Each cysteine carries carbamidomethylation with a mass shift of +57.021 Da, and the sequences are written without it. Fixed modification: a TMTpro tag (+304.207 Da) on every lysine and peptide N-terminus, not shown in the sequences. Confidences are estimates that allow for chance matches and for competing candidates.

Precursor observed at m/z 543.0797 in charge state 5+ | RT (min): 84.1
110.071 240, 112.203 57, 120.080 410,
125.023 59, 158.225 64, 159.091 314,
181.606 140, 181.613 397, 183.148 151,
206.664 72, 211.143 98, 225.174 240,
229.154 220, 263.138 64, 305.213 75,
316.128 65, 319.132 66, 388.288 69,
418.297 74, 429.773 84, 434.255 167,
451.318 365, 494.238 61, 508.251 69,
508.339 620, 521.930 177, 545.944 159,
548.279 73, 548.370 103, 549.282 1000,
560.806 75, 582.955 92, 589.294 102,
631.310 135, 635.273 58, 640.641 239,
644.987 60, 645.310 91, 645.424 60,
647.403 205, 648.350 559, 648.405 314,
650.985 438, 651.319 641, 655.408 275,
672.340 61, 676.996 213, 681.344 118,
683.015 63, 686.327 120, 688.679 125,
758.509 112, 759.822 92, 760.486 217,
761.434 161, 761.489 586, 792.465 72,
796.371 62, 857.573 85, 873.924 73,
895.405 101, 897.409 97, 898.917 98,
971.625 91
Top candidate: unidentified

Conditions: Derived from Homo sapiens. Sample details: material: Merkel cell carcinoma cells. Protein digestion was performed with trypsin. Instrument: Orbitrap Eclipse; fragmentation: HCD.